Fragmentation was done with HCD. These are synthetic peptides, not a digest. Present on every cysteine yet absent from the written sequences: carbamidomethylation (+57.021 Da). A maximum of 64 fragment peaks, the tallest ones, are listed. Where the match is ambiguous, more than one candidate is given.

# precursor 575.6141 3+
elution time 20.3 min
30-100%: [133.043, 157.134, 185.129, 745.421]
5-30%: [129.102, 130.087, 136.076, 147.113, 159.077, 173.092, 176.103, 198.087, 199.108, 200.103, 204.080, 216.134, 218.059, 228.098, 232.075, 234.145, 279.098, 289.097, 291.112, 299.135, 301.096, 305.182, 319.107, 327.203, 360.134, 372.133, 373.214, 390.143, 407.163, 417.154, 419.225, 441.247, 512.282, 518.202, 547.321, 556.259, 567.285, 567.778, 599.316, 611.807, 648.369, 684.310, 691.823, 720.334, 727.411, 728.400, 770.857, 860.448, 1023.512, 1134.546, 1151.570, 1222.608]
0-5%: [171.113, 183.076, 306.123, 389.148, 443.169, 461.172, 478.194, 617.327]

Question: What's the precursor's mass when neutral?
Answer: By the relation M = (m/z − 1.00728) × 3, M is 1723.820 Da.

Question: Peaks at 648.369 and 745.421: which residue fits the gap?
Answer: Between the peaks lies a gap of 97.052, matching proline (P), for which the residue mass is 97.053.

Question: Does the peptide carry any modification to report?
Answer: No, nothing to report.

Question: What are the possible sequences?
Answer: LATGCAQYDPTKNASK (firm, 99%)

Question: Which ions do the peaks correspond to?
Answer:
y1	147.113
y2	234.145
y3	305.182
y4	419.225
y5	547.321
y6	648.369
y7	745.421
y7++	373.214
y8	860.448
y9	1023.512
y10	1151.570
y11	1222.608
y11++	611.807
y12++	691.823
y13++	720.334
y14++	770.857
b2	185.129
y1-H2O	129.102
y1-NH3	130.087
y2-H2O	216.134
y7-H2O	727.411
y7-NH3	728.400
y10-NH3	1134.546
y10-H2O++	567.285
y10-NH3++	567.778
b6-H2O	556.259
b7-H2O	684.310
a2	157.134
internal-TG	159.077
internal-PT-CO	171.113
internal-AT	173.092
internal-PT	199.108
internal-AQ	200.103
internal-CA-CO	204.080
internal-GC	218.059
internal-CA	232.075
internal-YD	279.098
internal-GCA	289.097
internal-TGC-H2O	301.096
internal-TGC	319.107
internal-PTK	327.203
internal-CAQ	360.134
internal-ATGC	390.143
internal-GCAQ	417.154
internal-PTKN	441.247
internal-AQYD	478.194
internal-PTKNA	512.282
internal-PTKNAS	599.316
imm C(cam)	133.043
imm Y	136.076

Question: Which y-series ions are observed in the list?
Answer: y1, y2, y3, y4, y5, y6, y7, y8, y9, y10, y11, y12, y13 and y14.